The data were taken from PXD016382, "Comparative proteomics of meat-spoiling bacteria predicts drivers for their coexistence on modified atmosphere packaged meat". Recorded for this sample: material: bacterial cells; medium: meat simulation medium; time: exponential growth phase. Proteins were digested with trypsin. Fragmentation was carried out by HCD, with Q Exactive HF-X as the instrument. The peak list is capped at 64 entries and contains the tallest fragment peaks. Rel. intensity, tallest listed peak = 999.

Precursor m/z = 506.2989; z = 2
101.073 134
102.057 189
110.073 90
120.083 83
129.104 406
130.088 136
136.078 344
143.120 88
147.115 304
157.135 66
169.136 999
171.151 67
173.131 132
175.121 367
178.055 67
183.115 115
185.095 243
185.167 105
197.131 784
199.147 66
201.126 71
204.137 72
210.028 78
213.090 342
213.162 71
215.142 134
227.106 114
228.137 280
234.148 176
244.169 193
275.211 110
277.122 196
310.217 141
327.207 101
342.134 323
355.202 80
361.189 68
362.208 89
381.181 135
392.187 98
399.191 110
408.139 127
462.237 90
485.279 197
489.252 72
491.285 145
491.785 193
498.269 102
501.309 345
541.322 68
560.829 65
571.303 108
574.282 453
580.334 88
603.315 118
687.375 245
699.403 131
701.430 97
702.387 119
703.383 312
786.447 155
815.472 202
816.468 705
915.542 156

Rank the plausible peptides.
PVLVGDAGVGK
Conf.: 99%
Competing matches: none

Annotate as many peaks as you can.
m/z 147.115: y1
m/z 204.137: y2
m/z 603.315: y7
m/z 702.387: y8
m/z 815.472: y9
m/z 197.131: b2
m/z 310.217: b3
m/z 129.104: y1-H2O
m/z 130.088: y1-NH3
m/z 169.136: a2
m/z 228.137: internal AGV

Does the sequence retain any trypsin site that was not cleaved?
None were missed.

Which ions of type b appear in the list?
b2 and b3.

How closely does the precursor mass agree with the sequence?
Taking 506.2953 as the calculated m/z, the error equals +7.1 ppm.